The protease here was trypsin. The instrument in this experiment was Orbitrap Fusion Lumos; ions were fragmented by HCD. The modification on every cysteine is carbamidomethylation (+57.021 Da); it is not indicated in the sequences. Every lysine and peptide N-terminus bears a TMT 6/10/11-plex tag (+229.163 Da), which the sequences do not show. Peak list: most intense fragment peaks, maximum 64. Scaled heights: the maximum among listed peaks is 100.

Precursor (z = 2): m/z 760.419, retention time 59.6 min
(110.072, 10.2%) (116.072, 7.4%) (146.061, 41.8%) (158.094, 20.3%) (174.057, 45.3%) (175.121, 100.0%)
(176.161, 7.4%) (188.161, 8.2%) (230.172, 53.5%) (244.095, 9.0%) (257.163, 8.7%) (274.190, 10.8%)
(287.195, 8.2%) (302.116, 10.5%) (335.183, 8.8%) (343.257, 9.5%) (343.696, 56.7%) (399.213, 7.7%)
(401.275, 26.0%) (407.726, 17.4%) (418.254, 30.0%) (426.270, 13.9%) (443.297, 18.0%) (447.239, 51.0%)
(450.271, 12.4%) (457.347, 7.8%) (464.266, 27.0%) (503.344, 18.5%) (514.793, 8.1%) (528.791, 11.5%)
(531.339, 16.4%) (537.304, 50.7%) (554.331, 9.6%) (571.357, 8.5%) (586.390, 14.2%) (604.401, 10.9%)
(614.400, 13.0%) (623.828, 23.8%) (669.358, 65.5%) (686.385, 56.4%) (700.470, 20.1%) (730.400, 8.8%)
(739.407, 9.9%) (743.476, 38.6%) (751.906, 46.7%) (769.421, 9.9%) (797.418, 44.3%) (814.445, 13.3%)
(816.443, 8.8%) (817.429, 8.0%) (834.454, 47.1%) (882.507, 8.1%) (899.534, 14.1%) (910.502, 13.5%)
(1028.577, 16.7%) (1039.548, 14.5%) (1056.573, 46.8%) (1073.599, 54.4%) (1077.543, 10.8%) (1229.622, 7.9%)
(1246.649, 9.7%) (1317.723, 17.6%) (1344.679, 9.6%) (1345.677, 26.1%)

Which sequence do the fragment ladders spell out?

Neutral precursor mass: 1518.823 Da, from m/z 760.419 at charge 2+.

y series, C-terminal residue first, counted from water plus a proton (19.018):
y1 175.121: +156.103 = R
y2 274.190: +99.069 = V
y3 464.266: +190.076 = W(+3.99)
y(n) 834.454: +370.188 = an unassigned stretch
y(n) 1077.543: +243.089 = possibly D + Q, or E + N, or G + W
Remainder from the last y ion to MH+: 442.29 = possibly G + R, or N + V, after taking off the terminal +229.16

b ladder as read from the N-terminus, with a proton (1.007) as the base:
b1 287.195: +286.188 = G with the terminal +229.16
b2 443.297: +156.102 = R
b3 571.357: +128.060 = Q
b4 686.385: +115.028 = D
b5 814.445: +128.060 = Q
b7 1056.573: +242.128 = possibly E + L/I
b8 1246.649: +190.076 = W(+3.99)
From the end of the b ladder to the whole peptide (MH+, less water): 255.17 = possibly R + V

Sequence with mass gaps: GRQDQ<gap 242.128>W[+3.9949]VR.

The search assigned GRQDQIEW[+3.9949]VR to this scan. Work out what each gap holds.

IE weighs 242.127, for the gap of 242.128.
Its calculated mass is 1518.811 Da, and the precursor gives 1518.823.

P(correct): 90%
Peak identities:
158.094 y1-NH3
175.121 y1
230.172 whole tag
244.095 int QD
257.163 y2-NH3
274.190 y2
287.195 b1
399.213 b5-NH3++
407.726 b5++
426.270 b2-NH3
443.297 b2
447.239 y3-NH3
464.266 y3
528.791 b7++
554.331 b3-NH3
571.357 b3
623.828 b8++
669.358 b4-NH3
686.385 b4
751.906 prec-NH3++
797.418 b5-NH3
814.445 b5
816.443 y6-H2O
817.429 y6-NH3
834.454 y6
910.502 b6-NH3
1028.577 a7
1039.548 b7-NH3
1056.573 b7
1077.543 y8
1229.622 b8-NH3
1246.649 b8